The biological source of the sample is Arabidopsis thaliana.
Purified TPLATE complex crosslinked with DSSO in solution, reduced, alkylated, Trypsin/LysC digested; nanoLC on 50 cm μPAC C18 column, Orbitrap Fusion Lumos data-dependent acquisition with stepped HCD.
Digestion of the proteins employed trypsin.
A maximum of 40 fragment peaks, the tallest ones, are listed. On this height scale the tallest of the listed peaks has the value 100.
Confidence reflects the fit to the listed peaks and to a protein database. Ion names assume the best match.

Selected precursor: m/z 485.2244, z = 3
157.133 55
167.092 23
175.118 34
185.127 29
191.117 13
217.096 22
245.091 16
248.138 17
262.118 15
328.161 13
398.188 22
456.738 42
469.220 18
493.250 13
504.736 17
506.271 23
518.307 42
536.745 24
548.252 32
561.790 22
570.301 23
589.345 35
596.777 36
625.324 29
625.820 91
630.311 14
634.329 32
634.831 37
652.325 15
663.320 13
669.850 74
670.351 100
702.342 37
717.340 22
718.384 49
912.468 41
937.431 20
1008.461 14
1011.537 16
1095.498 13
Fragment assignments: 596.777 is y11++ | 175.118 is y1+ | 548.252 is y10++ | 717.340 is y6+ | 398.188 is y11+++ | 937.431 is y8+ | 469.220 is y8++ | 504.736 is y9++ | 245.091 is b2-NH3+ | 262.118 is b2+ | 1008.461 is y9+ | 630.311 is y5+ | 1095.498 is y10+ | 493.250 is y4+
Putative IDs:
- FNPSAGYSHNFGR	0.99
Modifications: none
Monoisotopic mass: 1452.6535 Da
Error: -1.4 ppm
Intensity explained: 24%
Cleavages seen: 8 of 12
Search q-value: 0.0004
Neutral mass: 1452.651 Da
Stretches of unproven order: F1-N2, G6-Y7, N10-G12